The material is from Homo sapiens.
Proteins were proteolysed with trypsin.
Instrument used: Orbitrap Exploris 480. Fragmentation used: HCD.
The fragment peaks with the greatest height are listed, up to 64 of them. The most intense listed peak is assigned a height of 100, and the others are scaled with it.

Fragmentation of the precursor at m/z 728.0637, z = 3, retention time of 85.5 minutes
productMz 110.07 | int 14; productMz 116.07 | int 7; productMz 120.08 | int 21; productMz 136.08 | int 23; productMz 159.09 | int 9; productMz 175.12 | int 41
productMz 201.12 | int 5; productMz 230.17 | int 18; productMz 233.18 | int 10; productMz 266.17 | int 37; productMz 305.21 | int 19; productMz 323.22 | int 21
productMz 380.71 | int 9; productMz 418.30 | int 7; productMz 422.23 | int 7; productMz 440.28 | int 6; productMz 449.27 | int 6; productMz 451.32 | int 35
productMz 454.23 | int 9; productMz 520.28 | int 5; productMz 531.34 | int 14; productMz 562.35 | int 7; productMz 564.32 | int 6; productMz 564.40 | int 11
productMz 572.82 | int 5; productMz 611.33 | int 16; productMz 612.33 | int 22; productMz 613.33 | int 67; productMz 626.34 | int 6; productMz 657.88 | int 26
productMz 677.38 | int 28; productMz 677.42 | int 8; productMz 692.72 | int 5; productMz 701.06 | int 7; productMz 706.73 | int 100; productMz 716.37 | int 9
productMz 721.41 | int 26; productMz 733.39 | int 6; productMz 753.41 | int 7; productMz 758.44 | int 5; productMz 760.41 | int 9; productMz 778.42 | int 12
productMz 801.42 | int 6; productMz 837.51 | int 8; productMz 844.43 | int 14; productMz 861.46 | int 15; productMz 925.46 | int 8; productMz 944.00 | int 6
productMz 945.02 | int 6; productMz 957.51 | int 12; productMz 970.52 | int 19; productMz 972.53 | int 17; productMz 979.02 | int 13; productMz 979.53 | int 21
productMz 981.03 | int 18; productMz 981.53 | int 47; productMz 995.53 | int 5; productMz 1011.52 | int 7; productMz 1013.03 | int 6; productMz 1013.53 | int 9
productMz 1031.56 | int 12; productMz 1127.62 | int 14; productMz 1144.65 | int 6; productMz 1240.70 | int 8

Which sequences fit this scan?
(tmtpro)-GSLDTM(ox)LGLLQSDLSRR
Estimated confidence: almost certain, 99%

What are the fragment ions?
precursor-CH4SO(3+) 706.73; y1 175.12; y4(2+) 266.17; b4 677.38; y13-CH4SO(2+) 721.41; intact tag 305.21; y7 861.46; y7-NH3 844.43; y10-NH3 1127.62; y4 531.34; b5 778.42; y8-NH3 957.51; b8-CH4SO 1031.56; y6-NH3 716.37; b5-H2O 760.41; b6 925.46; y11-NH3 1240.70; y13(2+) 753.41; b3 562.35; y7-H2O(2+) 422.23; y10 1144.65; y6 733.39; b2 449.27; b16-H2O(2+) 995.53; y10(2+) 572.82

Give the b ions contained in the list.
b2, b3, b4, b5 and b6.

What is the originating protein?
Transforming growth factor beta-1-induced transcript 1 protein (TGFB1I1, O43294), residues 202 to 218.

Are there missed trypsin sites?
The peptide has 1, after R16.

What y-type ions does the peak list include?
y1, y4, y6, y7, y10 and y13.